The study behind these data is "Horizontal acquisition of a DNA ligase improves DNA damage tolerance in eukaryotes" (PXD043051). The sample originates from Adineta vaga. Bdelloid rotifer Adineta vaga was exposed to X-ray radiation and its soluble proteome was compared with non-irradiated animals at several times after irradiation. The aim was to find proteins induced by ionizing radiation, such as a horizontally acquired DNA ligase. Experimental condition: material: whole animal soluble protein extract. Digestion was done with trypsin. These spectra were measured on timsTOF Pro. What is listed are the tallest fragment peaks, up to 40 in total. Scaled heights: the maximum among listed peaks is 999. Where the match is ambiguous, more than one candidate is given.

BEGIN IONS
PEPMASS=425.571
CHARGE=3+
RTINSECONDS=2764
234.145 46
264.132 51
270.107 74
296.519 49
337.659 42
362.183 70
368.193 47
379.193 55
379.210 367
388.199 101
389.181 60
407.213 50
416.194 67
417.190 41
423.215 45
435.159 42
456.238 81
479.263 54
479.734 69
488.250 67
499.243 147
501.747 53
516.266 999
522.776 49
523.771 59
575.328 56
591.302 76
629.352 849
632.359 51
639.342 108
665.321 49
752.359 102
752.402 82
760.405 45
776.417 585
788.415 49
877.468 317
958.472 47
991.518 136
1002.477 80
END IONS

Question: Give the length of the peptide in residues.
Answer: Its length is 11 residues.

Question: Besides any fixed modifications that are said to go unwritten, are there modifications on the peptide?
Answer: Negative.

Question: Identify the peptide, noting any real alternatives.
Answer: LVANTFIHGFR (very high)

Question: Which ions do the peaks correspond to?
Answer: 362.183 y3-NH3+ | 379.210 y3+ | 499.243 y4-NH3+ | 516.266 y4+ | 522.776 y9-H2O++ | 629.352 y5+ | 776.417 y6+ | 877.468 y7+ | 991.518 y8+

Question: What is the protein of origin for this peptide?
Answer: BTB domain-containing protein (EDS130_LOCUS20153, A0A814P871, Adineta ricciae), residues 169 to 179 (other genes whose proteins hold it: 6).